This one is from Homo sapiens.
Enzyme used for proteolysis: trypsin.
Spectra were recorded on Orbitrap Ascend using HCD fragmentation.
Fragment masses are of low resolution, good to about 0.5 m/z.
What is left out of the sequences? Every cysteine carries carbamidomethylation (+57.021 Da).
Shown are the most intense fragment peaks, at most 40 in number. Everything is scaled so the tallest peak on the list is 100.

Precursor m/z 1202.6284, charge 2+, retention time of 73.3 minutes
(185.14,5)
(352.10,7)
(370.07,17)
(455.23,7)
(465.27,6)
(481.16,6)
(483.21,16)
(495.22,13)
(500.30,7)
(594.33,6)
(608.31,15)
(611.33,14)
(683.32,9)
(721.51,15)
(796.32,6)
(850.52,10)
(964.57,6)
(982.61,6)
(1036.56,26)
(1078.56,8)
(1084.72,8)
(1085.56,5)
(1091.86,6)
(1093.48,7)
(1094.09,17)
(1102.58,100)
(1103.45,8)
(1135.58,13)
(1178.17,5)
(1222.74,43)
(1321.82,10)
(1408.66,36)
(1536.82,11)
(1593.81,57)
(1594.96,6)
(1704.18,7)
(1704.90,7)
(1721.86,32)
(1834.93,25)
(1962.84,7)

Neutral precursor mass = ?
The calculation (m/z − 1.00728) × 2 returns 2403.242 Da.

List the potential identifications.
VTPGSGALQGQSVSVWELLFYR(+10)
Assignment confidence: 99%

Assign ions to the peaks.
ion	m/z
y_1	185.14
b_6-H2O	481.16
y_3	495.22
y_4	608.31
b_8	683.32
y_5	721.51
y_6	850.52
y_7	1036.56
y_20-H2O++	1093.48
y_20++	1102.58
y_8	1135.58
y_9	1222.74
y_10	1321.82
y_11	1408.66
y_12	1536.82
y_13	1593.81
y_13 M+1	1594.96
y_14-NH3	1704.90
y_14	1721.86
y_15	1834.93

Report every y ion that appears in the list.
y1, y3, y4, y5, y6, y7, y8, y9, y10, y11, y12, y13, y14, y15 and y20.